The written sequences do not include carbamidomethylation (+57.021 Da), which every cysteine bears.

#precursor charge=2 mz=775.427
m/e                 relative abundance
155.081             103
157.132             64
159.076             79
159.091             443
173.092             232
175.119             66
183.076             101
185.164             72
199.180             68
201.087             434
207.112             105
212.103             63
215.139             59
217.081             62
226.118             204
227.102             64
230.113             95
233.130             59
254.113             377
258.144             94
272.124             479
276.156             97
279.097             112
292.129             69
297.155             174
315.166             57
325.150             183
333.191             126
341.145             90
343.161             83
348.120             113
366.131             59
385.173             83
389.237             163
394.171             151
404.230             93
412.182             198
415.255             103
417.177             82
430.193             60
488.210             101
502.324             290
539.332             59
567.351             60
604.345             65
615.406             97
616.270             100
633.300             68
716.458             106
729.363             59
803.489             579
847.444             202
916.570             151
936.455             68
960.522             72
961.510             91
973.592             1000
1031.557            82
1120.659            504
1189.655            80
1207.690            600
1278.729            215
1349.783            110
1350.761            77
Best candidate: EAAASFGISTILLEK
ID confidence: 99%
Runners-up: none
Modified residues: none
Elemental formula: C70H116N16O23
Calculated mass: 1548.8399 Da
Intensity explained: 66%
Backbone bonds with an ion: 12 of 14
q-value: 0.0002
Residues the ladder does not order: E1-A2, E14-K15
Peak identities:
y9: 973.592
y11: 1207.690
y7: 803.489
y10: 1120.659
b3: 272.124
b2: 201.087
b3-H2O: 254.113
y4: 502.324
a2: 173.092
y12: 1278.729
b5-H2O: 412.182
b4-H2O: 325.150
y3: 389.237
y8: 916.570
y6: 716.458
internal ISTI: 415.255
b2-H2O: 183.076
b7-H2O: 616.270
y5: 615.406
y2: 276.156
internal AAS: 230.113
y2-H2O: 258.144
b4: 343.161
internal AS: 159.076
internal SFG: 292.129
y11 2+: 604.345
internal AAS-H2O: 212.103
b5: 430.193
b8-H2O: 729.363
internal TI: 215.139
a4: 315.166

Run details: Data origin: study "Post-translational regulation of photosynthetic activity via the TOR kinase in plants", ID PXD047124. Organism: Nicotiana benthamiana. Recorded for this sample: material: leaf; treatment: biotin labelling; time: 2 h; extract: streptavidin enrichment of biotinylated proteins. The digest was prepared with trypsin. Fragment spectra were generated by HCD and measured on Q Exactive.